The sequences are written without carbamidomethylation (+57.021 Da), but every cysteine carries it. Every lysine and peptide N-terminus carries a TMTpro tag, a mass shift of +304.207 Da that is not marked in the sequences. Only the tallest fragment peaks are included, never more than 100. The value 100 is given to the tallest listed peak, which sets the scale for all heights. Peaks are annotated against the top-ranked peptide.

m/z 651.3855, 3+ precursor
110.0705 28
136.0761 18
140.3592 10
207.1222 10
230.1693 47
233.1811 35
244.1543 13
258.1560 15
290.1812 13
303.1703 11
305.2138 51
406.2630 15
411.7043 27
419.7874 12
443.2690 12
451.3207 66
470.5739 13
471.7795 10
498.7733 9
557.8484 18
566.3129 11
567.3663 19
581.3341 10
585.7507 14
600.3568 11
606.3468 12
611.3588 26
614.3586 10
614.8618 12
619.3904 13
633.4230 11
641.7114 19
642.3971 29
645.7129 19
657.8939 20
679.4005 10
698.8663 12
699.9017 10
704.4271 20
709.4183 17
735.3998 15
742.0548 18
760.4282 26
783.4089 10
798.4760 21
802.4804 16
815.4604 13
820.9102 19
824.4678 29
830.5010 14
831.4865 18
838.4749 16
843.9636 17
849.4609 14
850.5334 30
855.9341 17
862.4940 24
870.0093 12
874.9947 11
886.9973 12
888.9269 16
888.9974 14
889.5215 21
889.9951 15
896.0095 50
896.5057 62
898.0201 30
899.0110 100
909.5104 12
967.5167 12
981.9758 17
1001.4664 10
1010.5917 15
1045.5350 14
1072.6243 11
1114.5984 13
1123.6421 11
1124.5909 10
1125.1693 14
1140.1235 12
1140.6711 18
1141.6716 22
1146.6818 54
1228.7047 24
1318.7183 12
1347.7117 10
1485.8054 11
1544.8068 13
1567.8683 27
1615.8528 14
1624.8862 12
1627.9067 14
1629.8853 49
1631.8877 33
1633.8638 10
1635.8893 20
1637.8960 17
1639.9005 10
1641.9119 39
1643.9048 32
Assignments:
cleaved tag 305.21
b1 406.26
b2++ 419.79
y1 451.32
b4++ 557.85
b5-NH3++ 606.35
y2 611.36
b5++ 614.86
precursor-NH3+++ 645.71
y4 838.47
y5 967.52
y6 1114.60
b5 1228.70
Sequences that fit:
1. TKFENLCK - fairly confident
PTMs: only the fixed ones; Elemental formula: C69[13C]21H149N15[15N]6O23S; Intensity explained: 15%; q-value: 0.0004; Measured neutral mass: 1951.135 Da

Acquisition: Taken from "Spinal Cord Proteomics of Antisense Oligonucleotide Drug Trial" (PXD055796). The material is from Homo sapiens. Experimental condition: run type: fraction series; material: spinal cord tissue; extract: high-pH reversed-phase peptide fraction; fraction: 28. Peptides were produced with trypsin as the protease. Spectra from Orbitrap Astral, fragmentation method HCD.